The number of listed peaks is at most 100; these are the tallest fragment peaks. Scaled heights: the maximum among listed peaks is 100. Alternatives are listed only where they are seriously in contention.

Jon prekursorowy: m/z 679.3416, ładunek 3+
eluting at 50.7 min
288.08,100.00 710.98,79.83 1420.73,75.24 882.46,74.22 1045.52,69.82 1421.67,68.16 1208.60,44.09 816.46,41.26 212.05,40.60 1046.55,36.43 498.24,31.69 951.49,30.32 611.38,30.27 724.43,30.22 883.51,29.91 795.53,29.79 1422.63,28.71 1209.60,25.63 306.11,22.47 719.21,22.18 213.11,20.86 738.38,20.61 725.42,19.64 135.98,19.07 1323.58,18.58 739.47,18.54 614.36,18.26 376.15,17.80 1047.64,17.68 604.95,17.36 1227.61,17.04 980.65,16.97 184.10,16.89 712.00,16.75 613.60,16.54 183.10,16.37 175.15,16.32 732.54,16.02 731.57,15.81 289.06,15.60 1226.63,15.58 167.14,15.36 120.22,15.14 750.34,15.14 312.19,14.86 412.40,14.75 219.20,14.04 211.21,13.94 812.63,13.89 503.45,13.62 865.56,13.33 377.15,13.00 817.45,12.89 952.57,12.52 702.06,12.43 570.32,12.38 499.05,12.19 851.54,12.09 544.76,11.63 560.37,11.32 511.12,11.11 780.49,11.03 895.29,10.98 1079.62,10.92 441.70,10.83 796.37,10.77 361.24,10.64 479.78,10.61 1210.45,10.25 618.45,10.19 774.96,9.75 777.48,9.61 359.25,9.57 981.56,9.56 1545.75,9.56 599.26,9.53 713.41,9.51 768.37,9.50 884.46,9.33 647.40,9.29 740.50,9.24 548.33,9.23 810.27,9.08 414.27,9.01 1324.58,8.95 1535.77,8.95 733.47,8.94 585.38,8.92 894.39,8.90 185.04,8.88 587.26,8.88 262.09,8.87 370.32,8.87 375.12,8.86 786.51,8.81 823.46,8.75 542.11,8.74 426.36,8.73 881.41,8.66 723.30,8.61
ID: GTFVPNPDYYSALLWHR [very high]
Modifications: none
Formula: C97H134N24O25
Precursor error: +3.8 ppm
Explained intensity: 49%
Cleavages seen: 14 of 16
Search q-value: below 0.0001
Measured neutral mass: 2035.003 Da
Residues the ladder does not order: G1-F3
Peaks accounted for:
m/z 175.15: y(1) +R
m/z 312.19: y(2) +H
m/z 498.24: y(3) +W
m/z 611.38: y(4) +L
m/z 724.43: y(5) +L
m/z 795.53: y(6) +A
m/z 882.46: y(7) +S
m/z 1045.52: y(8) +Y
m/z 1208.60: y(9) +Y
m/z 604.95: y(9)^2
m/z 1323.58: y(10) +D
m/z 1420.73: y(11) +P
m/z 710.98: y(11)^2
m/z 768.37: y(12)^2 +N
m/z 816.46: y(13)^2 +P
m/z 306.11: b(3) +GTF
m/z 777.48: y(6)-H2O
m/z 288.08: b(3)-H2O
m/z 599.26: b(6)-NH3
m/z 713.41: b(7) or b(13)^2
m/z 135.98: immonium Y
m/z 499.05: y(3) isotope
m/z 796.37: y(6) isotope
m/z 883.51: y(7) isotope
m/z 1046.55: y(8) isotope
m/z 1209.60: y(9) isotope
m/z 1324.58: y(10) isotope
m/z 1421.67: y(11) isotope

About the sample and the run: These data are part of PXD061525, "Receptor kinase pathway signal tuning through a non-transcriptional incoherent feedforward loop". Sample species: Arabidopsis thaliana. Recorded for this sample: treatment: CLE45 peptide; material: roots; dose: 20 nM; time: 3 h treatment; extract: anti-GFP immunoprecipitate, gel lane 15-250 kDa. The proteins underwent trypsin digestion. Mass spectrometer: Orbitrap Fusion. Fragment tolerance: 0.5 m/z.